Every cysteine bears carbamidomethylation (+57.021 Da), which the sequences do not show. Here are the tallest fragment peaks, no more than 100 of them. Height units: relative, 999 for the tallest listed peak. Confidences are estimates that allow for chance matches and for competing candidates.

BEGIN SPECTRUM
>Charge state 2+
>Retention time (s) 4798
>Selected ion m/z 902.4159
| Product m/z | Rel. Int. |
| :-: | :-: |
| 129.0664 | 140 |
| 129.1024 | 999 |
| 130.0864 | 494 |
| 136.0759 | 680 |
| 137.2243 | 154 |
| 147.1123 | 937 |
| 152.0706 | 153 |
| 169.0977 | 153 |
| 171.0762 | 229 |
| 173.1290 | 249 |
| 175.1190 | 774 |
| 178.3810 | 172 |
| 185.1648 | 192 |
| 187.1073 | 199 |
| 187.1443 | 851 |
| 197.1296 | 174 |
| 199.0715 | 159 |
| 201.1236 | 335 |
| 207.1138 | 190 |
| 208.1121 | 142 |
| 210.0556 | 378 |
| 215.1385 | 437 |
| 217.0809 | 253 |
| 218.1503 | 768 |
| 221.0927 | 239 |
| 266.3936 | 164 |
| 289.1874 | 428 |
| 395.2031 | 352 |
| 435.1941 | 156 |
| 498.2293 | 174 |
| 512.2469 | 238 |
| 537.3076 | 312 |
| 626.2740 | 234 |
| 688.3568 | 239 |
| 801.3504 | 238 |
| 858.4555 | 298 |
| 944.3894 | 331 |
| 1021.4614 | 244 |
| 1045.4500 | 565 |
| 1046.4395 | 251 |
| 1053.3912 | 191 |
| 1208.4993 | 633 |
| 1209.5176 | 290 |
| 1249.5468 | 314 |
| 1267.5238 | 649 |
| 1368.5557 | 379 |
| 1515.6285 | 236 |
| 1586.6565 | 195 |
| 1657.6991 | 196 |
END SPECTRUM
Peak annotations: 129.1024 y1-H2O; 147.1123 y1; 187.1443 a2; 218.1503 y2; 136.0759 imm(Y); 1267.5238 b10; 130.0864 y1-NH3; 215.1385 b2; 289.1874 y3; 1368.5557 b11; 201.1236 y2-NH3; 537.3076 y5; 217.0809 internal-DT; 1021.4614 b8; 1515.6285 b12; 1657.6991 b14; 1586.6565 b13; 197.1296 b2-H2O; 199.0715 internal-DT-H2O
Likeliest peptide: TIDENRYEMDTFAAK
Probability correct: 99%
PTMs: none
Calculated monoisotopic mass: 1802.8145 Da
Protein: Structural maintenance of chromosomes protein 3 (smc-3, B2FDA8)
Residues: 441-455

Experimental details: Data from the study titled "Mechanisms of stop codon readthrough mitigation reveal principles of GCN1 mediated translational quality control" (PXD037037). The study covers Caenorhabditis elegans and Homo sapiens. Enzymatic digestion was performed using trypsin. Fragmentation by HCD; spectra measured on Q Exactive HF.